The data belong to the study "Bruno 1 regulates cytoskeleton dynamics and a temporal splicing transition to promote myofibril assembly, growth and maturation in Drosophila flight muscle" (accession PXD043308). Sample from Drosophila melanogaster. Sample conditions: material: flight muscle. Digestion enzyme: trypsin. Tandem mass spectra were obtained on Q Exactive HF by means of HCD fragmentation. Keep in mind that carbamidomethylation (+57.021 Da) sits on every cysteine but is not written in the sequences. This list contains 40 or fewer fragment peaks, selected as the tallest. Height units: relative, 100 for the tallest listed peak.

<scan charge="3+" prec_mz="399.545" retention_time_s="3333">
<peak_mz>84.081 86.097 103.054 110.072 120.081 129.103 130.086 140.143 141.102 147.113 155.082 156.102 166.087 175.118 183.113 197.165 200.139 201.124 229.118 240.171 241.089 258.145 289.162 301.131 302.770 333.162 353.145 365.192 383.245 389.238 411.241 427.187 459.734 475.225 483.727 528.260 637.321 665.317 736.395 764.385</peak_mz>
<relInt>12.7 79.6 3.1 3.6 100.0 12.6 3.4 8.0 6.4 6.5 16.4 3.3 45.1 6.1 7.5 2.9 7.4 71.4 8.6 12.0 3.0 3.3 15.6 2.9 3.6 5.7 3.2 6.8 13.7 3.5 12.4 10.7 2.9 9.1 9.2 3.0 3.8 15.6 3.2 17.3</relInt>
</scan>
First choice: NLHYHVPGIF
Assignment confidence: 99%
Formula: C58H81N15O13; Calculated monoisotopic mass: 1195.6138 Da; Matched intensity: 55%; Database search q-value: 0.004; Protein match: Stretchin-Mlck, isoform R (Strn-Mlck, A1ZA73); Protein positions: 647-656; Protein's organism: Drosophila melanogaster
Fragment ions:
y1	166.087
b3	365.192
b4	528.260
b5	665.317
b5 2+	333.162
b6	764.385
b8 2+	459.734
a2	200.139
a5	637.321
a6	736.395
internal-PG	155.082
internal-HY	301.131
immonium L/I	86.097
immonium H	110.072
immonium F	120.081